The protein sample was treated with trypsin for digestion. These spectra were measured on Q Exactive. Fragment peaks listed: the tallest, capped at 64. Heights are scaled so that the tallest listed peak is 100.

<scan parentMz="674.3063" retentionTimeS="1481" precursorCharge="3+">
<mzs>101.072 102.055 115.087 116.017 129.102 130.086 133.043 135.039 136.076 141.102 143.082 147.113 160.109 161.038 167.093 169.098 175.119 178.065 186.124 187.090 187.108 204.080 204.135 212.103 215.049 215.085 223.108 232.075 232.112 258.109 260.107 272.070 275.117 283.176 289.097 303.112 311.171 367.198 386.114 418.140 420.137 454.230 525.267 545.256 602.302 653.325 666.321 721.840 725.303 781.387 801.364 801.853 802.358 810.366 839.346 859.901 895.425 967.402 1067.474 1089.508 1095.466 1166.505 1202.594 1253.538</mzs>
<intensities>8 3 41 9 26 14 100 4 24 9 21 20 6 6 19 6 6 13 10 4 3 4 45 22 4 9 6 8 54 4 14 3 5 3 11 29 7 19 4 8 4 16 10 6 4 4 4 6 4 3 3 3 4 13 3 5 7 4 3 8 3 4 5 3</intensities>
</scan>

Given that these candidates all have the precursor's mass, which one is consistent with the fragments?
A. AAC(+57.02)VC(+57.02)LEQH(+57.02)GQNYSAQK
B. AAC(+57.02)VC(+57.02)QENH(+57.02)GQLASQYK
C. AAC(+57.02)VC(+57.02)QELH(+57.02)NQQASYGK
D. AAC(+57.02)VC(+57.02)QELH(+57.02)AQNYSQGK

C fits best. b and y ion matches: 8 for A, 8 for B, 16 for C and 12 for D.

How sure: very likely, 90%
Fragment annotation: [(101.072, "immonium Q"), (102.055, "immonium E"), (115.087, "a2"), (129.102, "y1-H2O"), (130.086, "y1-NH3"), (133.043, "immonium C(cam)"), (136.076, "immonium Y"), (143.082, "b2"), (147.113, "y1"), (186.124, "y2-H2O"), (187.108, "y2-NH3"), (204.080, "AC(+57.02)-CO internal"), (204.135, "y2"), (232.075, "AC(+57.02) internal"), (232.112, "C(+57.02)V-CO internal"), (258.109, "QE internal"), (260.107, "C(+57.02)V internal"), (275.117, "a3"), (289.097, "C(+57.02)Q internal"), (303.112, "b3"), (367.198, "y3"), (418.140, "C(+57.02)QE internal"), (420.137, "C(+57.02)VC(+57.02) internal"), (454.230, "y4"), (525.267, "y5"), (545.256, "y9²⁺"), (653.325, "y6"), (666.321, "y11²⁺"), (721.840, "y12-NH3²⁺"), (781.387, "y7"), (801.364, "y13-H2O²⁺"), (801.853, "y13-NH3²⁺"), (802.358, "y13-NH3²⁺+i"), (810.366, "y13²⁺"), (859.901, "y14²⁺"), (895.425, "y8"), (1089.508, "y9"), (1202.594, "y10")]